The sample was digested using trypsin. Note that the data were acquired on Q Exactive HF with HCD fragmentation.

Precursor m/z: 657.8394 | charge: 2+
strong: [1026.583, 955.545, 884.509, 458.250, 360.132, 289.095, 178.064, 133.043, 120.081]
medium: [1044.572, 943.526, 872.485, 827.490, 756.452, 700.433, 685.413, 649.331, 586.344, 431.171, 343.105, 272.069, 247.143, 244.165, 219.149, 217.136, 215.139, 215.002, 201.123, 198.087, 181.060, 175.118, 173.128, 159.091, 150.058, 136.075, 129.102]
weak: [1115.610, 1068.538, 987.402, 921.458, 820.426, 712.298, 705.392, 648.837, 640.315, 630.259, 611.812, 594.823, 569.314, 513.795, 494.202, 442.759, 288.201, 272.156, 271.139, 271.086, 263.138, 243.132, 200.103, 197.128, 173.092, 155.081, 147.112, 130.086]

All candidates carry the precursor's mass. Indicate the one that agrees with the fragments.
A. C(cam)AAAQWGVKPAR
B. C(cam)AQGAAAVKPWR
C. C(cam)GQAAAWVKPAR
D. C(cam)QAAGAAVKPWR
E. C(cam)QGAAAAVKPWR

Select D (C(cam)QAAGAAVKPWR). The counts of b and y ions that match are 1 for A, 9 for B, 3 for C, 15 for D and 10 for E.

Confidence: 0.99
Ions assigned: 133.04: a(1); 159.09: imm W; 175.12: y(1); 200.10: internal QA; 271.09: b(2)-18; 271.14: internal QAA; 272.07: b(2)-17; 289.10: b(2); 343.11: b(3)-17; 360.13: b(3); 431.17: b(4); 442.76: y(8)^2; 458.25: y(3); 513.80: y(10)^2; 569.31: y(4)-17; 586.34: y(4); 630.26: b(7); 648.84: parent-18^2; 649.33: parent-17^2; 685.41: y(5); 756.45: y(6); 827.49: y(7); 884.51: y(8); 955.55: y(9); 1026.58: y(10)